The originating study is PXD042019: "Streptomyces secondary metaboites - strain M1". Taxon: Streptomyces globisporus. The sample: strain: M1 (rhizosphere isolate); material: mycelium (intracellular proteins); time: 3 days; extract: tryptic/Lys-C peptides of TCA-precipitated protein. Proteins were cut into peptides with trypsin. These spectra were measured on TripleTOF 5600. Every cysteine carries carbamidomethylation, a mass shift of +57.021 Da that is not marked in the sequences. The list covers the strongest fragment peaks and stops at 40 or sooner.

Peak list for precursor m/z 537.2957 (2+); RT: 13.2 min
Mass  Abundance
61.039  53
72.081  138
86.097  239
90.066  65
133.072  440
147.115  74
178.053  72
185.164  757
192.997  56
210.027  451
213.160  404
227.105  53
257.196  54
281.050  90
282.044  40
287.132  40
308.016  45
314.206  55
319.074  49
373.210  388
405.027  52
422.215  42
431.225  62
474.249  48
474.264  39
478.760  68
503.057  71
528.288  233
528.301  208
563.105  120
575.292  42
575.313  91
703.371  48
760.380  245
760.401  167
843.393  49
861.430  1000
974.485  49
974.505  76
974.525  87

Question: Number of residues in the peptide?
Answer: Residues: 10.

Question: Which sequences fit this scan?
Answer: VLTGQTTPEK - 99%

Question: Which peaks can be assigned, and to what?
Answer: 861.43: y8+, 185.16: a2+, 213.16: b2+, 373.21: y3+, 760.38: y7+, 86.10: immonium L/I, 528.29: precursor-H2O++, 72.08: immonium V, 575.31: y5+, 974.53: y9+, 147.12: y1+, 478.76: y9-H2O++, 431.23: y8++, 314.21: b3+, 227.11: internal PE, 474.25: y4+, 703.37: y6+, 422.22: y8-H2O++

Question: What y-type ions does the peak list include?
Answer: y1, y3, y4, y5, y6, y7, y8 and y9.

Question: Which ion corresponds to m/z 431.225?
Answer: m/z 431.225 represents y8++, namely the last 8 residues (TGQTTPEK), charge 2+.

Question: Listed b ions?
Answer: b2 and b3.

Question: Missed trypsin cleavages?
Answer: No missed cleavages.